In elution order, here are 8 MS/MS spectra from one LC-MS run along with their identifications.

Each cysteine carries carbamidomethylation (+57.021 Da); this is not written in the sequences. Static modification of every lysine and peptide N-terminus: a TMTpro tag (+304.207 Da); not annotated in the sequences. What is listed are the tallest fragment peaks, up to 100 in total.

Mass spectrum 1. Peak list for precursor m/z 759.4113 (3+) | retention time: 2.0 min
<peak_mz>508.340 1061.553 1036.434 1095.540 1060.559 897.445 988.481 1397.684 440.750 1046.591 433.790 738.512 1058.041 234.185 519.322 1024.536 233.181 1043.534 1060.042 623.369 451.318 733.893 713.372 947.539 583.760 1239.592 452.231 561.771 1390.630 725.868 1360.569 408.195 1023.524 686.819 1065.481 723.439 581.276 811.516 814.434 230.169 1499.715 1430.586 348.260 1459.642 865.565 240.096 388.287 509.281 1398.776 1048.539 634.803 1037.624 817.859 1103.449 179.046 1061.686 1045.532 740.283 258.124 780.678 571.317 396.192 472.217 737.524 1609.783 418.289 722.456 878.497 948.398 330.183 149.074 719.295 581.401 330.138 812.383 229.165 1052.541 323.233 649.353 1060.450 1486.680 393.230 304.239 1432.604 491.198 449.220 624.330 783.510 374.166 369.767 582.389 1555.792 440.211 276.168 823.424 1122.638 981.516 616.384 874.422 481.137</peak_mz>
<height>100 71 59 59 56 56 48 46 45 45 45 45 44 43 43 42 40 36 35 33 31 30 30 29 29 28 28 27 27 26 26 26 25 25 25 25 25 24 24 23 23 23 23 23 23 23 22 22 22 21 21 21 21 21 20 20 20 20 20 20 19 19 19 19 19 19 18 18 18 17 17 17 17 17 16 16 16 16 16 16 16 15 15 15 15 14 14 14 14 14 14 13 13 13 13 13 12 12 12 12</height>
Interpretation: KGAGDGSDEEVDGK, probability 90%
Modifications: only the fixed ones; Calculated mass: 2275.2114 Da; Protein: Myosin-9 (MYH9, P35579); Precursor neutral mass: 2275.212 Da
Assignments:
451.318 y1
508.340 y2
519.322 b5^2
623.369 y3
713.372 b9^2
737.524 b1
865.565 b3
1037.624 b5
1095.540 y7
1239.592 y9

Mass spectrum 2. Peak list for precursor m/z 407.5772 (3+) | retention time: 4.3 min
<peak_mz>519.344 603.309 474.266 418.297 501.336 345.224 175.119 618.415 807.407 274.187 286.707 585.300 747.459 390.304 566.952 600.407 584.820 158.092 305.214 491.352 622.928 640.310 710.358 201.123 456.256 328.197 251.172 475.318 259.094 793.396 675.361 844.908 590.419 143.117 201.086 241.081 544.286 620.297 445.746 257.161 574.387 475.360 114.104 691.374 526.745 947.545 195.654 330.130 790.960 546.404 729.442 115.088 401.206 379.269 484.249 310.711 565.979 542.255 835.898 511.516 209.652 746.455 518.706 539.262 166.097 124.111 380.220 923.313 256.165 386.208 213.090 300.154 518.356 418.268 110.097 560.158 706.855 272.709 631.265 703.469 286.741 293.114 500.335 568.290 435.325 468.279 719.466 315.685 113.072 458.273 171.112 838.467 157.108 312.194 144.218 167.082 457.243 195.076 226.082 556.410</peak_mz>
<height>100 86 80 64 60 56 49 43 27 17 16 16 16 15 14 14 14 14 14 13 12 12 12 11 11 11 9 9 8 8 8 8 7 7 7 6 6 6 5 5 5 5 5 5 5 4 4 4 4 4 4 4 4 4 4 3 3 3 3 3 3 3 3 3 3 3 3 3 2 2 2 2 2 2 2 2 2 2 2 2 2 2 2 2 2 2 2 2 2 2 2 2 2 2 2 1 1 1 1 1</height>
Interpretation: LTVEEAVR, probability 99%
Modifications: only the fixed ones; Calculated mass: 1219.7097 Da; Precursor neutral mass: 1219.710 Da
Assignments:
143.117 internal AV-28
157.108 y1-18
158.092 y1-17
171.112 internal AV
175.119 y1
201.086 internal EA
201.123 internal TV
241.081 internal EE-18
257.161 y2-17
259.094 internal EE
274.187 y2
300.154 internal EAV
305.214 intact tag
328.197 y3-17
330.130 internal EEA
345.224 y3
390.304 a1
418.297 b1
456.256 y4-18
457.243 y4-17
474.266 y4
491.352 a2
501.336 b2-18
519.344 b2
585.300 y5-18
590.419 a3
600.407 b3-18
603.309 y5
618.415 b3
719.466 a4
729.442 b4-18
747.459 b4
947.545 b6

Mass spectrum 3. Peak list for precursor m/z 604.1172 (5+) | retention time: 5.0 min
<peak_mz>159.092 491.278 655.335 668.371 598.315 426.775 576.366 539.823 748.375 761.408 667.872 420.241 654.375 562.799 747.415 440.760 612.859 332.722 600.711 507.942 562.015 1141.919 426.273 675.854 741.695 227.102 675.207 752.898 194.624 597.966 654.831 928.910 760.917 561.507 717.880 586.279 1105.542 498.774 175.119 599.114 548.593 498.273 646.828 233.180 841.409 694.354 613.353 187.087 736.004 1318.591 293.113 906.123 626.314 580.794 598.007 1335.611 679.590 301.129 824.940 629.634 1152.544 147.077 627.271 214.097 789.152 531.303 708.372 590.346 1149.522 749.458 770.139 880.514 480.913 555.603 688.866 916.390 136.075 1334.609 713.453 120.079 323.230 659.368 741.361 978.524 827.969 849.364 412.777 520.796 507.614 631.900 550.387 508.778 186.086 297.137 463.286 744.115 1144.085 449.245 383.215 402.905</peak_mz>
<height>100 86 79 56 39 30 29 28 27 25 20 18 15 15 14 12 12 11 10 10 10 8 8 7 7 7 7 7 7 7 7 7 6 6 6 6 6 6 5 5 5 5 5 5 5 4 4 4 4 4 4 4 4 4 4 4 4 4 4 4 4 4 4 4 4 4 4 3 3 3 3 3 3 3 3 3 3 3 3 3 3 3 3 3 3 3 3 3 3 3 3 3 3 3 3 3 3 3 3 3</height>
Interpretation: DKPEEQWWNAEDSEGKR, probability 99%
Modifications: only the fixed ones; Calculated mass: 3015.5508 Da; Protein: Adapter molecule crk (CRK, P46108); Precursor neutral mass: 3015.550 Da
Assignments:
159.092 imm(W)
175.119 y1
186.086 internal NA
227.102 internal PE
301.129 internal WN
332.722 y3^2
420.241 b1
426.775 b2^2
440.760 y5^2
498.273 y6^2
498.774 y6^2 iso1
531.303 b4-17^2
539.823 b4^2
562.799 y7^2
598.315 y8^2
600.711 p-17^5
646.828 y9-17^2
655.335 y9^2
659.368 b6-18^2
668.371 b6^2
748.375 y10^2
752.898 b7-17^2
761.408 b7^2
841.409 y11^2
880.514 y5
978.524 y6-17

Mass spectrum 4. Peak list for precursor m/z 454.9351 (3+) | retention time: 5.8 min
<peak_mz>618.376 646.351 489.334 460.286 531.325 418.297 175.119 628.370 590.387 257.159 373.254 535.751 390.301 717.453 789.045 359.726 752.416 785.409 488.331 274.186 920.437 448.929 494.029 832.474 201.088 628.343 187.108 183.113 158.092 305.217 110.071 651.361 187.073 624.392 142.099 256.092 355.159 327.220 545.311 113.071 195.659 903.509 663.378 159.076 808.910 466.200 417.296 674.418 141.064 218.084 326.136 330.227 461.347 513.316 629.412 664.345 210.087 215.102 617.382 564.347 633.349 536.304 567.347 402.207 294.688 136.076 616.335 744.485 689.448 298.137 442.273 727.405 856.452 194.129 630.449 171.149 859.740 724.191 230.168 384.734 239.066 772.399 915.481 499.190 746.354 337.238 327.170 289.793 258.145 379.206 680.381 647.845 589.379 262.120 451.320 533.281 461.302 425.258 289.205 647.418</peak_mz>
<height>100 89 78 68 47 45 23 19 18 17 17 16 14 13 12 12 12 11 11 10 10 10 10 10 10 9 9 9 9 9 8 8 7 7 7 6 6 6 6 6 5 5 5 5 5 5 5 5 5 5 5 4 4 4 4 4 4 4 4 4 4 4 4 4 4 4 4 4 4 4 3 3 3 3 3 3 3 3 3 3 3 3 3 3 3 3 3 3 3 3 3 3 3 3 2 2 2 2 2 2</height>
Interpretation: IAEVDASVVR, probability 99%
Modifications: only the fixed ones; Calculated mass: 1361.7839 Da; Protein: Cytochrome b-c1 complex subunit 1, mitochondrial (UQCRC1, P31930); Precursor neutral mass: 1361.783 Da
Assignments:
141.064 internal AS-18
158.092 y1-17
159.076 internal AS
175.119 y1
187.073 internal DA
187.108 internal SV
201.088 internal AE
215.102 internal VD
257.159 y2-17
258.145 internal ASV
274.186 y2
373.254 y3
390.301 a1
418.297 b1
442.273 y4-18
448.929 p-18^3
460.286 y4
489.334 b2
513.316 y5-18
531.325 y5
590.387 a3
618.376 b3
628.343 y6-18
646.351 y6
727.405 y7-18
832.474 b5
856.452 y8-18
903.509 b6

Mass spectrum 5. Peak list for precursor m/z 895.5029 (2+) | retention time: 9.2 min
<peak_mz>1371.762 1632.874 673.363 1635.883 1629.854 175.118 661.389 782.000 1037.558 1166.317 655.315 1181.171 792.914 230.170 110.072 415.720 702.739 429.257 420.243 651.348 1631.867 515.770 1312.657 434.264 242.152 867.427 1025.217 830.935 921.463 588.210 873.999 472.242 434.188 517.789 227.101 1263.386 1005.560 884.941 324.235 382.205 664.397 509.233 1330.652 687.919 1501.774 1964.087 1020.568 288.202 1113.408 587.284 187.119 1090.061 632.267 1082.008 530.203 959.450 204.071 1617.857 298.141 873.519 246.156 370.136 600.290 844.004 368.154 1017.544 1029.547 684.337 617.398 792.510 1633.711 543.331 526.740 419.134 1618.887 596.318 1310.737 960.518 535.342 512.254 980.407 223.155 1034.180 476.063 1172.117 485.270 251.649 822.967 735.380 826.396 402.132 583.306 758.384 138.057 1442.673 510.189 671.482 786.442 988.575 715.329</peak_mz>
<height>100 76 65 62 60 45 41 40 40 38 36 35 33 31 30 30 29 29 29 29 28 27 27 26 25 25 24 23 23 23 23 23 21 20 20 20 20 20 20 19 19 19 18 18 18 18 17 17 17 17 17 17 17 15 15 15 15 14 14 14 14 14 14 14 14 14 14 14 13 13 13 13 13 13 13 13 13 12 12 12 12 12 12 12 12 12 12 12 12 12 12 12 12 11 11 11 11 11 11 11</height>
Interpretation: DLQITEIQEQLR, probability 90%
Modifications: only the fixed ones; Calculated mass: 1788.9906 Da; Protein: BRCA1-associated protein (BRAP, Q7Z569); Precursor neutral mass: 1788.991 Da
Assignments:
175.118 y1
288.202 y2
420.243 b1
661.389 b3
673.363 y5
786.442 y6

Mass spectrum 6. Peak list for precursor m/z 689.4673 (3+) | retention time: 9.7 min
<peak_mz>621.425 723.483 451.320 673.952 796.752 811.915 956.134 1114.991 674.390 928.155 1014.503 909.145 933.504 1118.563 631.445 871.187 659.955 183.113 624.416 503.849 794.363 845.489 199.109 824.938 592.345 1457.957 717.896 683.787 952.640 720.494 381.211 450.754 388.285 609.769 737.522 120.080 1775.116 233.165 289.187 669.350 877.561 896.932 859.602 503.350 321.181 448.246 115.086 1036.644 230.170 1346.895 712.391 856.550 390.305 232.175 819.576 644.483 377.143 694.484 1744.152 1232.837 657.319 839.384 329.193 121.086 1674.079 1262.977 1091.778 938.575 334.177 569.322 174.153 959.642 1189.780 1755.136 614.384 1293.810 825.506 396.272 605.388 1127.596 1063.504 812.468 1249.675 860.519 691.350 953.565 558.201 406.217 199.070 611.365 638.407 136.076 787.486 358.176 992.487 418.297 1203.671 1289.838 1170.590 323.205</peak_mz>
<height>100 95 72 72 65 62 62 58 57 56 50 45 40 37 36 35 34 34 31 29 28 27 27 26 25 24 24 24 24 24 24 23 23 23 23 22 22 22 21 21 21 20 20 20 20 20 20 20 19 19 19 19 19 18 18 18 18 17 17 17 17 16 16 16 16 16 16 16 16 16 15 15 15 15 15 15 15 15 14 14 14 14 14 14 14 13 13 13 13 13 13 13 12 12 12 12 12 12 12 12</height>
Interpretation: LKVGLQVVAVK, probability 99%
Modifications: only the fixed ones; Calculated mass: 2065.3809 Da; Protein: 60 kDa heat shock protein, mitochondrial (HSPD1, P10809); Precursor neutral mass: 2065.380 Da
Assignments:
390.305 a1
418.297 b1
451.320 y1
503.849 b4^2
621.425 y3
624.416 b6^2
673.952 b7^2
683.787 p-17^3
720.494 y4
723.483 b8^2
1346.895 b7

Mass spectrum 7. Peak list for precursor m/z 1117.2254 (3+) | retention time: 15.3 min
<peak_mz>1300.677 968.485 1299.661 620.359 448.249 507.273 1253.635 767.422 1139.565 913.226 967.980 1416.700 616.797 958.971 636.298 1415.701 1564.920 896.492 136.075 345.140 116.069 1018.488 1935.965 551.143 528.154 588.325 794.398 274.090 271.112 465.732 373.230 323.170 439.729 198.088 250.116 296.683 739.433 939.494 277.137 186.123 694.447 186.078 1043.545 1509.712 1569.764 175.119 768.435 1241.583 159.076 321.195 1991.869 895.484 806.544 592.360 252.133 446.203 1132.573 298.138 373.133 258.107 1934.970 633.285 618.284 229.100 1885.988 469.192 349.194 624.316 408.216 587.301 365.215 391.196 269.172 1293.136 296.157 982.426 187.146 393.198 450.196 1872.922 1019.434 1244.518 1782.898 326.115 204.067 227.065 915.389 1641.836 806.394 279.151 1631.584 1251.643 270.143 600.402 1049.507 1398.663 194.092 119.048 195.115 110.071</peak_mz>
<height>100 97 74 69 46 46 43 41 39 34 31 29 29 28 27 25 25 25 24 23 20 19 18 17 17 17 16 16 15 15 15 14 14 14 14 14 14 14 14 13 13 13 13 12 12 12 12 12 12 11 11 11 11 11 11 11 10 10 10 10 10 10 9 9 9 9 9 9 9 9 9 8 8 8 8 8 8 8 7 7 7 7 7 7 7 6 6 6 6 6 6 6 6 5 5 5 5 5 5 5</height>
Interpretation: SDLFQEDLYPPTAGPDPALTAEEWLGGR, probability 90%
Modifications: only the fixed ones; Calculated mass: 3348.6475 Da; Protein: Coronin-1A (CORO1A, P31146); Precursor neutral mass: 3348.654 Da
Assignments:
136.075 imm(Y)
175.119 y1
252.133 internal PTA-18
270.143 internal PTA
373.133 internal QED
507.273 b2
588.325 y5
592.360 a3
620.359 b3
739.433 a4
767.422 b4
895.484 b5
958.971 y19-18^2
967.980 y19^2
1018.488 y9
1049.507 y20^2
1139.565 b7
1299.661 y12
1398.663 b9-17
1415.701 b9
1416.700 b9 iso1
1934.970 y19
1935.965 b15

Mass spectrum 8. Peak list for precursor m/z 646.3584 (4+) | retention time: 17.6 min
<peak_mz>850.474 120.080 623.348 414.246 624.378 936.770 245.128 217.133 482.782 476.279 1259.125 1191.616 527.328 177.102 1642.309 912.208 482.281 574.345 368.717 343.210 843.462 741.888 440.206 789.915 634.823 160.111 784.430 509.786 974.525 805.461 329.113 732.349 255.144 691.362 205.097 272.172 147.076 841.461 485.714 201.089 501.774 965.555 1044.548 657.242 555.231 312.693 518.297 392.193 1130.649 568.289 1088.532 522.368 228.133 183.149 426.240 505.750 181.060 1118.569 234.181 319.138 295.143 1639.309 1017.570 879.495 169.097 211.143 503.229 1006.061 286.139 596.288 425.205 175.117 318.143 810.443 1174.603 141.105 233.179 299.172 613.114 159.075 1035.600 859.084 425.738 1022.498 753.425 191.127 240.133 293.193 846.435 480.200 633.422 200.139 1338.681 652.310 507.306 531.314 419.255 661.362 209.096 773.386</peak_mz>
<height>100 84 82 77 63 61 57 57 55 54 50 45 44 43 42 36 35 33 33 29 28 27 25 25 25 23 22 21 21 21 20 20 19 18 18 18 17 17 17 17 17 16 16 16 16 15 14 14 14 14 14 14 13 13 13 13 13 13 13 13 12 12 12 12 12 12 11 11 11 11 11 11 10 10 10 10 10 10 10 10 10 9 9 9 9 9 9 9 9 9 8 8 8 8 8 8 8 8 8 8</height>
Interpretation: NGFLNLALPFFGFSEPLAAPR, probability 99%
Modifications: only the fixed ones; Calculated mass: 2581.4018 Da; Protein: Ubiquitin-like modifier-activating enzyme 1 (UBA1, P22314); Precursor neutral mass: 2581.404 Da
Assignments:
120.080 imm(F)
175.117 y1
240.133 internal AAP
255.144 y2-17
272.172 y2
299.172 internal NLA
312.693 y6^2
343.210 y3
414.246 y4
419.255 b1
476.279 b2
527.328 y5
596.288 internal PFFGF
623.348 b3
624.378 y6
753.425 y7
810.443 y15^2
850.474 b5
1017.570 b7-17
1044.548 y10
1130.649 b8-17
1174.603 y11-17
1191.616 y11
1338.681 y12

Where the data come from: Taxon: Homo sapiens. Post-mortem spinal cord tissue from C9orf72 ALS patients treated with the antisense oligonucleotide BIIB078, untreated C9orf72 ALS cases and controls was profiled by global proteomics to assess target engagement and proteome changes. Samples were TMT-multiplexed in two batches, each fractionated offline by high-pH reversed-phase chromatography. Recorded for this sample: run type: fraction series; material: spinal cord tissue; extract: high-pH reversed-phase peptide fraction; fraction: 62. Proteins were proteolysed with trypsin. Mass spectrometer: Orbitrap Astral. Fragmentation method: HCD.